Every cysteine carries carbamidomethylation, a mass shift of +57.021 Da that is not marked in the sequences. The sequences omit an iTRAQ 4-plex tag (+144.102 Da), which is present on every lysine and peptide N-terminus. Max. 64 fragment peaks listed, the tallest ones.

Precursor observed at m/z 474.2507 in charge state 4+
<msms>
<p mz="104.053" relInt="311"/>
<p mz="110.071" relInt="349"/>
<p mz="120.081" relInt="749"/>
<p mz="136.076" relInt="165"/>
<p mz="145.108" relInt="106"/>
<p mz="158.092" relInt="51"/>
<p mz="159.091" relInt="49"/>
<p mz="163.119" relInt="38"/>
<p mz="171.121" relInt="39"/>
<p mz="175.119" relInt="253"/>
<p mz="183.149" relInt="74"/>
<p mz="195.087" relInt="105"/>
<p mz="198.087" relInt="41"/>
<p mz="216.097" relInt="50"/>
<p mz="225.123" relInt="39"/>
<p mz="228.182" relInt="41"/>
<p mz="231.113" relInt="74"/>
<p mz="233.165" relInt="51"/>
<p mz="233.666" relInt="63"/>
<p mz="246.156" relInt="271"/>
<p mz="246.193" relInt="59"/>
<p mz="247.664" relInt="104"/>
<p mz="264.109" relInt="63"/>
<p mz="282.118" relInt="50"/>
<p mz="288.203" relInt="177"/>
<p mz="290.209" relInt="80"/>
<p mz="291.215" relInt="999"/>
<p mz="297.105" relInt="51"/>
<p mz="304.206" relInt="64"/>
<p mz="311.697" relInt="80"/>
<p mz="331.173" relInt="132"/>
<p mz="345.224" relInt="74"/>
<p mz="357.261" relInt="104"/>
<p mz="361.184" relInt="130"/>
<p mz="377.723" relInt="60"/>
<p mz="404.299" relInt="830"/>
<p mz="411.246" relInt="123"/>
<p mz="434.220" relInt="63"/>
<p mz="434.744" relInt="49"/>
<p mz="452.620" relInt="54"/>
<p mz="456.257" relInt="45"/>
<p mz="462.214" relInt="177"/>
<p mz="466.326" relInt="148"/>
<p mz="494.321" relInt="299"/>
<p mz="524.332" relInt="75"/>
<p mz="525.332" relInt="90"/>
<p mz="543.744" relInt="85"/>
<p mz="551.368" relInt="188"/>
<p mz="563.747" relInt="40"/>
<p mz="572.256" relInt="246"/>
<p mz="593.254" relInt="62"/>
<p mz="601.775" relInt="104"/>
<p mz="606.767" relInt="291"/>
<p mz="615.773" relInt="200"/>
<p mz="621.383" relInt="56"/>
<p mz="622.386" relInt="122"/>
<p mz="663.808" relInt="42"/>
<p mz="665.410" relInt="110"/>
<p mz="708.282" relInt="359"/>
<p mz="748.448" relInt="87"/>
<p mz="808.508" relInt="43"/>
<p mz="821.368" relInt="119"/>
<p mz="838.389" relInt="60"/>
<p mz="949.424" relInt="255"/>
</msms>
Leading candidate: GEMMDLQHGSLFLK, 0.99
Modified residues: only the fixed ones
Calculated mass: 1892.9732 Da
Explained intensity: 61%
Residues the ladder does not order: G1-E2
Fragment matches:
mz,ion
104.05,immonium M
110.07,immonium H
120.08,immonium F
145.11,intact tag
195.09,HG internal
264.11,HGS-H2O internal
282.12,HGS internal
291.22,y1
331.17,b2
404.30,y2
434.22,a3
462.21,b3
543.74,b8 2+
551.37,y3
563.75,b9-NH3 2+
572.26,b9 2+
593.25,b4
606.77,b10-H2O 2+
615.77,b10 2+
708.28,b5
808.51,y6
821.37,b6
949.42,b7

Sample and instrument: Sample from Mus musculus. The sample was digested using trypsin. Mass spectrometer: Q Exactive.